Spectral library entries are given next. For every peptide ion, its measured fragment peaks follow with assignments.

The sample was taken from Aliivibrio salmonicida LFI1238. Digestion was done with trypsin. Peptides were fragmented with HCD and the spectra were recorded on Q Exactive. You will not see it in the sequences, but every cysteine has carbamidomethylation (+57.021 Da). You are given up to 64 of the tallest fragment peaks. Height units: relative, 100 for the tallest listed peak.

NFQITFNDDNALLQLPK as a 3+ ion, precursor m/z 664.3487
147.113 / 18 <y1>
158.092 / 7
159.092 / 9
175.087 / 7
175.119 / 20
183.149 / 10 <int(LP-CO)>
185.129 / 8 <int(AL)>
187.144 / 17 <int(IT-CO)>
197.128 / 11 <int(IT-H2O)>
199.108 / 13
199.180 / 18 <int(LL-CO)>
200.139 / 11
201.124 / 8
211.144 / 9 <int(LP)>
214.155 / 15 <int(QI-CO)>
215.139 / 10 <int(IT)>
217.097 / 10
221.128 / 17 <int(TF-CO)>
226.155 / 50 <y2-H2O>
227.103 / 10
227.175 / 9 <int(LL)>
228.134 / 8
230.077 / 16 <int(ND)>
234.124 / 52 <a2>
239.114 / 10
242.150 / 34 <int(QI)>
244.166 / 100 <y2>
249.123 / 7 <int(TF)>
262.119 / 32 <b2>
276.135 / 10 <int(FQ)>
293.114 / 8
310.152 / 8
325.187 / 7
326.171 / 10
345.104 / 7 <int(NDD)>
355.234 / 25 <int(LLQ)>
357.250 / 28 <y3>
373.150 / 11 <b3-NH3>
390.177 / 61 <b3>
401.287 / 8
422.182 / 10
468.282 / 10 <y4-NH3>
485.308 / 18 <y4>
503.262 / 12 <b4>
530.185 / 7
535.266 / 17
585.409 / 14
598.393 / 48 <y5>
611.257 / 13
624.907 / 8
648.347 / 10
700.436 / 9
702.432 / 10
711.476 / 31 <y6>
737.953 / 8
774.319 / 18
782.513 / 16 <y7>
795.418 / 8
882.451 / 21
887.402 / 13
896.557 / 9 <y8>
916.562 / 14
1023.657 / 47
1248.810 / 10
Confidence: 99%

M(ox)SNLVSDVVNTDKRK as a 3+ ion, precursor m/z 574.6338
120.081 / 33
129.066 / 16
129.102 / 54 <y1-H2O>
130.086 / 20 <y1-NH3>
136.076 / 85
143.081 / 15
147.113 / 32 <y1>
158.092 / 13
171.076 / 18 <b2-CH4SO>
175.119 / 23
185.165 / 16
186.087 / 30
193.097 / 19
197.128 / 15
200.139 / 27 <int(NL-CO)>
202.082 / 17 <int(SN)>
207.080 / 29 <a2>
214.155 / 16
228.134 / 22 <int(NL)>
231.113 / 13
235.075 / 67 <b2>
242.150 / 36
243.109 / 18
249.123 / 16
251.150 / 14
260.197 / 17
278.113 / 23
280.129 / 14
297.156 / 18 <int(SNL-H2O)>
302.134 / 36 <int(VSD)>
303.214 / 28 <y2>
315.166 / 15 <int(SNL)>
321.155 / 25
325.150 / 20
349.117 / 29 <b3>
378.178 / 14
381.217 / 14 <y6 2+>
397.255 / 19
401.202 / 13 <int(VSDV)>
406.172 / 25
430.751 / 16 <y7 2+>
431.309 / 64 <y3>
462.202 / 21 <b4>
480.285 / 25 <y8 2+>
537.798 / 17 <y9 2+>
540.818 / 14
569.302 / 23
572.807 / 13 <y10-NH3 2+>
581.315 / 100 <y10 2+>
609.346 / 13
630.848 / 67 <y11 2+>
647.383 / 17 <y5>
687.392 / 26 <y12 2+>
723.900 / 22
744.407 / 26 <y13 2+>
761.426 / 65 <y6>
793.417 / 14
831.448 / 14
860.495 / 42 <y7>
959.564 / 13 <y8>
960.484 / 17
1073.571 / 16
1074.584 / 21 <y9>
1161.622 / 37 <y10>
Confidence: 99%

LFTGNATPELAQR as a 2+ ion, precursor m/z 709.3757
101.071 / 5 <immonium Q>
102.055 / 4 <immonium E>
110.072 / 2
120.081 / 64 <immonium F>
129.102 / 7
136.076 / 9
158.092 / 4 <y1-NH3>
159.076 / 6 <int(TG)>
172.072 / 3 <int(GN)>
175.119 / 16 <y1>
176.108 / 3
183.113 / 5
186.087 / 2 <int(NA)>
200.103 / 3 <int(AQ)>
221.128 / 5 <int(FT-CO)>
227.102 / 4 <int(PE)>
233.165 / 68 <a2>
243.108 / 3 <int(GNA)>
248.160 / 2
249.123 / 10 <int(FT)>
255.108 / 4 <int(TGN-H2O)>
261.160 / 33 <b2>
269.124 / 3
273.119 / 13 <int(TGN)>
288.134 / 4
289.162 / 3
299.135 / 2
303.178 / 6 <y2>
309.119 / 3
326.146 / 4
340.187 / 4 <int(PEL)>
344.156 / 10 <int(TGNA)>
357.203 / 4 <y6 2+>
362.207 / 6 <b3>
374.214 / 10 <y3>
401.219 / 3 <b4-H2O>
410.166 / 6
427.194 / 5
470.240 / 4
487.298 / 14 <y4>
488.251 / 5
498.234 / 3
515.262 / 3 <b5-H2O>
516.245 / 10 <b5-NH3>
531.289 / 3
559.287 / 3
570.294 / 3 <y11-H2O 2+>
570.794 / 3 <y11-H2O 2+ isotope>
587.281 / 3 <b6-NH3>
602.326 / 3
616.344 / 4 <y5>
696.367 / 4 <y6-NH3>
703.373 / 4
713.393 / 100 <y6>
770.414 / 7
804.421 / 4
814.441 / 38 <y7>
867.469 / 3 <y8-H2O>
885.478 / 21 <y8>
999.522 / 10 <y9>
1039.519 / 3 <y10-NH3>
1056.543 / 18 <y10>
1140.567 / 3 <y11-NH3>
1157.590 / 20 <y11>
Confidence: 99%

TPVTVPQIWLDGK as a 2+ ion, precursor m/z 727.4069
101.071 / 9 <immonium Q>
102.055 / 5
110.072 / 6
115.087 / 6
120.081 / 24
129.102 / 24 <y1-H2O>
130.065 / 6
130.086 / 6 <y1-NH3>
136.076 / 13
147.113 / 12 <y1>
153.102 / 6
155.081 / 8
159.092 / 12 <immonium W>
169.134 / 36 <int(PV-CO)>
171.113 / 54 <a2>
173.129 / 12 <int(VT-CO)>
175.119 / 11
182.045 / 9
183.113 / 11 <int(VT-H2O)>
183.149 / 10
185.092 / 5
186.124 / 6 <y2-H2O>
197.129 / 31 <int(PV)>
199.108 / 56 <b2>
199.181 / 9
201.123 / 21 <int(VT)>
204.134 / 35 <y2>
215.139 / 5
226.119 / 42 <int(PQ)>
227.176 / 9
229.118 / 7 <int(LD)>
236.140 / 6
254.150 / 5
280.166 / 59 <b3-H2O>
282.181 / 7
298.176 / 55 <b3>
300.171 / 7 <int(IW)>
319.161 / 22 <y3>
339.203 / 37 <int(PQI)>
353.218 / 5
355.197 / 7
363.202 / 7
379.234 / 12
381.213 / 71 <b4-H2O>
397.244 / 6 <int(PVTV)>
399.224 / 33 <b4>
432.245 / 14 <y4>
452.287 / 7
462.271 / 8
470.297 / 8 <a5>
478.764 / 9 <y8 2+>
480.282 / 31 <b5-H2O>
497.286 / 6
498.292 / 11 <b5>
525.281 / 15 <int(PQIW)>
618.325 / 31 <y5>
638.366 / 10 <int(PQIWL)>
731.408 / 13 <y6>
753.392 / 16 <int(PQIWLD)>
938.509 / 5 <y8-H2O>
956.520 / 100 <y8>
1055.590 / 12 <y9>
1156.637 / 20 <y10>
1255.703 / 5 <y11>
Confidence: 99%